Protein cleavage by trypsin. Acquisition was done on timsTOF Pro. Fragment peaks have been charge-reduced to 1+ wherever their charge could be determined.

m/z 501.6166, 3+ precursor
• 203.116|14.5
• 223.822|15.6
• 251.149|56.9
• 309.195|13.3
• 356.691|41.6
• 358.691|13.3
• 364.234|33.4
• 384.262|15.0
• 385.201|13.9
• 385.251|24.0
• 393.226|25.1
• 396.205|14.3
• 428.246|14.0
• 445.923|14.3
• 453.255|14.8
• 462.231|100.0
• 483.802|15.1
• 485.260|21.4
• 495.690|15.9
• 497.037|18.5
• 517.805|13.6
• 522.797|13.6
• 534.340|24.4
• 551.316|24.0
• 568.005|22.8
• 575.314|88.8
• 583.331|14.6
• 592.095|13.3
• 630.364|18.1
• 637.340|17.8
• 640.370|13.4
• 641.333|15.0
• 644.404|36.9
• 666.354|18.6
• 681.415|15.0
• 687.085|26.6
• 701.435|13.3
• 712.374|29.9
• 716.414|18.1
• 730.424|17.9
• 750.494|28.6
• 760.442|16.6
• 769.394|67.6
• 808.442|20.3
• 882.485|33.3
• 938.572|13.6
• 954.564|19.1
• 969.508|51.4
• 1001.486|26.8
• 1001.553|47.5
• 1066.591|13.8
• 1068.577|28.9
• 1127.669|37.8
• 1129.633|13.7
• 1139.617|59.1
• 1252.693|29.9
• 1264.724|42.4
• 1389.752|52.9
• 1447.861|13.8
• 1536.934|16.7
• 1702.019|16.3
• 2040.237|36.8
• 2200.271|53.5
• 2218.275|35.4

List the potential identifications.
LHLAVSLGHLESAR 99%

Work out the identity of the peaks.
  462.23 y4
  575.31 y5
  712.37 y6
  356.69 y6++
  769.39 y7
  385.20 y7++
  882.49 y8
  969.51 y9
  485.26 y9++
  1068.58 y10
  1139.62 y11
  1252.69 y12
  1389.75 y13
  251.15 b2
  364.23 b3
  534.34 b5